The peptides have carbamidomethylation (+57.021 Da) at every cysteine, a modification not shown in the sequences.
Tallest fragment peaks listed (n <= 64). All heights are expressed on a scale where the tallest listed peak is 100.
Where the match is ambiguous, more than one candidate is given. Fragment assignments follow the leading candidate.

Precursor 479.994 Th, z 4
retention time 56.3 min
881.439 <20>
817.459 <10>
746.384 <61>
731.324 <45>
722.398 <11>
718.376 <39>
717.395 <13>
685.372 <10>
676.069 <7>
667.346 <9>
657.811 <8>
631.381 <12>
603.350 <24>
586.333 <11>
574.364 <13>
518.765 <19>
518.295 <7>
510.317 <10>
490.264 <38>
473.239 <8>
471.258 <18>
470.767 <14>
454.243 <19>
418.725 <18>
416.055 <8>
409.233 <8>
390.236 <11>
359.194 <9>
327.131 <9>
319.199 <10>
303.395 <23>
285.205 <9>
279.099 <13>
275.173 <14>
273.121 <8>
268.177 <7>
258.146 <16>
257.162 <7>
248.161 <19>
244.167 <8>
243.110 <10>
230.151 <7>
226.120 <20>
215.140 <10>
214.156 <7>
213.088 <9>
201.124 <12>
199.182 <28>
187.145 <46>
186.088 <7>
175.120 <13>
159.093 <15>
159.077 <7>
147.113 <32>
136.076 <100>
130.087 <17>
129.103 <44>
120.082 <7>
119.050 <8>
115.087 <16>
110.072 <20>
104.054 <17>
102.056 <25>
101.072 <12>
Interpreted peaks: y1 = 147.113 | y2 = 248.161 | y4 = 490.264 | y5 = 603.350 | y6 = 718.376 | y7 = 881.439 | b2 = 285.205 | b4 = 510.317 | b6 = 722.398 | b7^2 = 418.725 | b8^2 = 454.243 | b9^2 = 518.765 | b11^2 = 657.811 | y1-18 = 129.103 | y1-17 = 130.087 | y2-18 = 230.151 | y3-17 = 359.194 | y4-17 = 473.239 | b2-17 = 268.177 | int(PDN) = 327.131 | Imm-Q = 101.072 | Imm-E = 102.056 | Imm-Y = 136.076
Best match: KRPQPDNAEYDINQTK, near certain
Mods: none | Molecular formula: C81H129N25O29 | Calculated mass: 1915.9388 Da | Share of listed intensity explained: 45% | Cleavages seen: 11 of 15 | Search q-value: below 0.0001 | Source protein: HL04814p (slf, Q8SZK9) | Location: 167-182 | Residues whose order the peaks leave open: K1-R2, P3-Q4, P5-D6, N13-Q14
Further peaks fit a co-eluting peptide: AAWLKDQK (2+, m/z 480.27): y2 = 275.173 | y4 = 518.295 | y5 = 631.381 | b6 = 685.372 | y6 = 817.459

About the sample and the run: The sample originates from Drosophila melanogaster. Protease: trypsin. The technique used to fragment the peptides was HCD.